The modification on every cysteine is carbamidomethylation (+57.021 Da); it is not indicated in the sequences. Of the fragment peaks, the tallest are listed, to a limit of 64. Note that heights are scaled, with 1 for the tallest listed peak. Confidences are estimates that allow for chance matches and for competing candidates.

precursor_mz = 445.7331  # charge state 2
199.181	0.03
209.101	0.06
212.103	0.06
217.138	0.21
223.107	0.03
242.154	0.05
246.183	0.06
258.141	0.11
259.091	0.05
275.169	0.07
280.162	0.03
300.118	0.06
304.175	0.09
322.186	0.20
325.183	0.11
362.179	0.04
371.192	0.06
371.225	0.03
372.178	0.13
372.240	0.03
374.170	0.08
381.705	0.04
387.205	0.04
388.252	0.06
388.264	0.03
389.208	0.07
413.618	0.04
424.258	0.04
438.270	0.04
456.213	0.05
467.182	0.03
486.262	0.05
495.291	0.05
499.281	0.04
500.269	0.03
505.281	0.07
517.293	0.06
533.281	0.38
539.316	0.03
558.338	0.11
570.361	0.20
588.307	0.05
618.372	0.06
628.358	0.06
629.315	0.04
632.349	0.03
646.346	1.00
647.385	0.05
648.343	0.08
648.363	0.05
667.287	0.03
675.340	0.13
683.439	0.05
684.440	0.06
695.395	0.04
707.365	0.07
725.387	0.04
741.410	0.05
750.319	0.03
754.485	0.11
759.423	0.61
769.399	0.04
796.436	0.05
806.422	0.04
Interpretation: MLEEIQK
Certainty: 65%
Alternative assignments: MIEELQK, probability 35%
Observed mass: 889.452 Da
Ions assigned, taking the likeliest candidate:
* 217.138 = a2
* 258.141 = y2-NH3
* 259.091 = internal-EE
* 275.169 = y2
* 371.192 = internal-EIQ
* 371.225 = y3-NH3
* 374.170 = b3
* 388.252 = y3
* 499.281 = y4-H2O
* 500.269 = y4-NH3
* 517.293 = y4
* 629.315 = y5-NH3
* 741.410 = y6-H2O
* 759.423 = y6

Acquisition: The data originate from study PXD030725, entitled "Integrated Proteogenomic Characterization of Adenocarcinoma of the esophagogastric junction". Sample source (organism): Homo sapiens. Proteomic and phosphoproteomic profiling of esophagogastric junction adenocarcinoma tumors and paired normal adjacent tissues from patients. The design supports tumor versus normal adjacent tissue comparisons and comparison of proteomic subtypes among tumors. Recorded for this sample: material: esophagogastric junction tissue. Proteolysis was carried out with trypsin. Instrument of acquisition: autoflex.